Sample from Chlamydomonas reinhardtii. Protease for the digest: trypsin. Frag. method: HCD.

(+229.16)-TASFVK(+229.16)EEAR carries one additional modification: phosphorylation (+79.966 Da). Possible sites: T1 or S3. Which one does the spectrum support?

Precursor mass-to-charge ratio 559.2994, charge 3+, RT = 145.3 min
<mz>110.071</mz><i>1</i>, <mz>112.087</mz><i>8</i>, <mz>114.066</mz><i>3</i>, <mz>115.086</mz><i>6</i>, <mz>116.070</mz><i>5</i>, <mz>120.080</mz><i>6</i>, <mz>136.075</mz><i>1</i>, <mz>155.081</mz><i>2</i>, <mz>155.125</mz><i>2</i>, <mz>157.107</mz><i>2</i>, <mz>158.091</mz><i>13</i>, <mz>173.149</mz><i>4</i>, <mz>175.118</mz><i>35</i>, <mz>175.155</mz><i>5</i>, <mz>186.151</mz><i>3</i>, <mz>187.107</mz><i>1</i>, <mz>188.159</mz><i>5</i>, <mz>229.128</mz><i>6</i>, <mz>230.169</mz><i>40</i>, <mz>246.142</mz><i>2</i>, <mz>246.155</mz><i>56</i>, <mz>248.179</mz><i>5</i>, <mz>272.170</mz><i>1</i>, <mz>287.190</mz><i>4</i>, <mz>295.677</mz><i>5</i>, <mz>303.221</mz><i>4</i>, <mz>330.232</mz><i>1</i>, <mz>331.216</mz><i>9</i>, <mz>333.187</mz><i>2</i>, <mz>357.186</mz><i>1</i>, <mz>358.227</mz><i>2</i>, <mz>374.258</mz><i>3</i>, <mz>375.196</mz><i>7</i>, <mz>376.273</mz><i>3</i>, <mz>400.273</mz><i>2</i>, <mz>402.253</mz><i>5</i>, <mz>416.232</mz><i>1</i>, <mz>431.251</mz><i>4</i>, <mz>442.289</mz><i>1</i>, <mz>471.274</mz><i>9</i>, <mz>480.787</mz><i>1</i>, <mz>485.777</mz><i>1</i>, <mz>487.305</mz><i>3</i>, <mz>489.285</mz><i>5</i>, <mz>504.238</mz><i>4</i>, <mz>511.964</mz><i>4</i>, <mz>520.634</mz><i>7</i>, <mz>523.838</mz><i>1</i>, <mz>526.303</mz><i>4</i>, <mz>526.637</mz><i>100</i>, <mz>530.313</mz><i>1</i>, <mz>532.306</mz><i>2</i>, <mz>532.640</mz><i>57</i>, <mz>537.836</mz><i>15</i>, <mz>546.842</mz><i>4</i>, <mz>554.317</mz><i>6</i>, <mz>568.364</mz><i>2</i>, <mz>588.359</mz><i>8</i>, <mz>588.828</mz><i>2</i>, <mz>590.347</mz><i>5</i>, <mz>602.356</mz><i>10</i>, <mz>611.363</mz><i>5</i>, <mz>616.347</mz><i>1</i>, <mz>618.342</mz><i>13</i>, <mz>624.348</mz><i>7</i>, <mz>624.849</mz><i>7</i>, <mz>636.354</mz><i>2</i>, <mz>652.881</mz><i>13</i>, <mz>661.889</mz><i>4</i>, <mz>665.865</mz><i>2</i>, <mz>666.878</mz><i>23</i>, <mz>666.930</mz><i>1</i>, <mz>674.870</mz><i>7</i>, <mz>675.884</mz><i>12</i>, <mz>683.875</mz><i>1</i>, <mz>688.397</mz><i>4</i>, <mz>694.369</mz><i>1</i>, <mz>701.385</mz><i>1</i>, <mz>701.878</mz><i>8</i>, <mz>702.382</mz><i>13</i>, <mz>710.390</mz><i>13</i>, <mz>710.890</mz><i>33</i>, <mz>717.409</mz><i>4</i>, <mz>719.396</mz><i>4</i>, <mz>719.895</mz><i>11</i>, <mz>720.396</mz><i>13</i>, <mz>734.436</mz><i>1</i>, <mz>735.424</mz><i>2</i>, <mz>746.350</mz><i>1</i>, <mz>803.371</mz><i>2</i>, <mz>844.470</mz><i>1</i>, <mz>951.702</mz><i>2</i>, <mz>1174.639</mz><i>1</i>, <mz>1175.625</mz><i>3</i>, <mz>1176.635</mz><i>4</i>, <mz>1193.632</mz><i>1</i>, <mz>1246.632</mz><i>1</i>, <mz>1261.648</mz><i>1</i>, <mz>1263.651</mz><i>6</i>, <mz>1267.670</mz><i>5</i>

The answer is S3, corresponding to (+229.16)-TAS(+79.97)FVK(+229.16)EEAR. Checked against b1 at 331.216 and b2 at 402.253: S3 fits, no fit for T1.

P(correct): 99%
Assigned peaks: 112.087 -> immonium R-17, 120.080 -> immonium F, 157.107 -> y1-18, 158.091 -> y1-17, 175.118 -> y1, 229.128 -> y2-17, 230.169 -> tag ion, 246.155 -> y2, 303.221 -> a1, 331.216 -> b1, 357.186 -> y3-18, 374.258 -> a2, 375.196 -> y3, 402.253 -> b2, 431.251 -> y5(2+), 471.274 -> b3-98, 480.787 -> y6(2+), 487.305 -> internal K(+229.16)E, 504.238 -> y4, 526.637 -> precursor-98(3+), 537.836 -> b6-98(2+), 554.317 -> y7(2+), 588.828 -> y8-98(2+), 602.356 -> b7-98(2+), 616.347 -> internal K(+229.16)EE, 618.342 -> b4-98, 624.348 -> y9-98(2+), 624.849 -> y9-98(2+) 13C, 666.878 -> b8-98(2+), 717.409 -> b5-98, 844.470 -> y5-17